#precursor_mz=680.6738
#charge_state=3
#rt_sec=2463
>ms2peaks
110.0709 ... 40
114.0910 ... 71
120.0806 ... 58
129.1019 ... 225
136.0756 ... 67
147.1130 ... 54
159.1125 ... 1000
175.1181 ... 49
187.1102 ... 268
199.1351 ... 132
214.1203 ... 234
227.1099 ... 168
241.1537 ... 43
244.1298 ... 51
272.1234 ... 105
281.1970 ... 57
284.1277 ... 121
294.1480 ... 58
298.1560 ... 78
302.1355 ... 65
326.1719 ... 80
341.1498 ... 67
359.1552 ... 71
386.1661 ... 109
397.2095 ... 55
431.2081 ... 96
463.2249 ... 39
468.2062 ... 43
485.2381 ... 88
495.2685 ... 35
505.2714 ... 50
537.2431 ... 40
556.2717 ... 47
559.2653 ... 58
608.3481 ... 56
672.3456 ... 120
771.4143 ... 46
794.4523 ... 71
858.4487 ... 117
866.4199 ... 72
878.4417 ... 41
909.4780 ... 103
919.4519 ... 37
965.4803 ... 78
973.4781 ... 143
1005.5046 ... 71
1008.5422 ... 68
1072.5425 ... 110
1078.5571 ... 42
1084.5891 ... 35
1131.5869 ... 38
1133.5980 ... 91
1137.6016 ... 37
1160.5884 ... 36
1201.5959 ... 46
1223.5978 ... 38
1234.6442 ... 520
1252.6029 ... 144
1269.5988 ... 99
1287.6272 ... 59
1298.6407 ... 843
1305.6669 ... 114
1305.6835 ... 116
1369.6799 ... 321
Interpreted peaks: 147.1130 [y1+ +K], 294.1480 [y2+ +M[Oxidation]], 431.2081 [y3+ +H], 559.2653 [y4+ +Q], 672.3456 [y5+ +L], 771.4143 [y6+ +V], 858.4487 [y7+ +S], 973.4781 [y8+ +D], 1072.5425 [y9+ +V], 1201.5959 [y10+ +E], 1298.6407 [y11+ +P], 1369.6799 [y12+ +A], 187.1102 [b2+ +SV], 302.1355 [b3+ +D], 359.1552 [b4+ +G], 1269.5988 [b13+], 129.1019 [y1-H2O+], 495.2685 [y4-CH4SO+], 608.3481 [y5-CH4SO+], 794.4523 [y7-CH4SO+], 909.4780 [y8-CH4SO+], 1008.5422 [y9-CH4SO+], 1234.6442 [y11-CH4SO+], 1305.6835 [y12-CH4SO+], 284.1277 [b3-H2O+], 341.1498 [b4-H2O+], 159.1125 [a2+], 214.1203 [VN internal], 272.1234 [VDG internal], 326.1719 [PEV internal], 386.1661 [DGVN internal], 397.2095 [VAPE internal], 110.0709 [Imm-H]
Proposed peptides:
- SVDGVNVAPEVDSVLQHM[Oxidation]K, 99%
Modified residues: oxidation on M18
Chemical formula: C86H142N24O31S
Calculated monoisotopic mass: 2038.9994 Da
Neutral mass: 2039.000 Da
Cleavage: one end was not made by the enzyme

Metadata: Protein cleavage by trypsin.